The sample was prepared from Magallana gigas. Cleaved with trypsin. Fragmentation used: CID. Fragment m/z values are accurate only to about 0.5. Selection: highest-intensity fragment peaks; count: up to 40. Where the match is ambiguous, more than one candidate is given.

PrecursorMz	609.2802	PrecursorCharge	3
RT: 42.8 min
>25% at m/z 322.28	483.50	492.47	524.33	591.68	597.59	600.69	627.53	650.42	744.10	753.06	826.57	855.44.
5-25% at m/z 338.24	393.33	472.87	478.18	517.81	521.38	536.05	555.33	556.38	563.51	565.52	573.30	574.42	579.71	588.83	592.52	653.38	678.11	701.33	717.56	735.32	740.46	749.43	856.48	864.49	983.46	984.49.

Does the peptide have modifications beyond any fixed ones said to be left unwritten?
No, none to report.

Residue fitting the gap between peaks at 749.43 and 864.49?
The match is aspartate (D): gap 115.06, residue mass 115.03.

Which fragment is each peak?
mz,ion
322.28,y2
393.33,y3
521.38,y4
650.42,y5
749.43,y6
864.49,y7
563.51,y10²⁺
627.53,y11²⁺
573.30,b5
701.33,b6
588.83,b11²⁺
653.38,b12²⁺
717.56,b13²⁺
753.06,b14²⁺
826.57,b15²⁺
555.33,b5-H2O
472.87,b9-H2O²⁺
744.10,b14-H2O²⁺

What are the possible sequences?
ETENVQSSSDVEQAFR 99%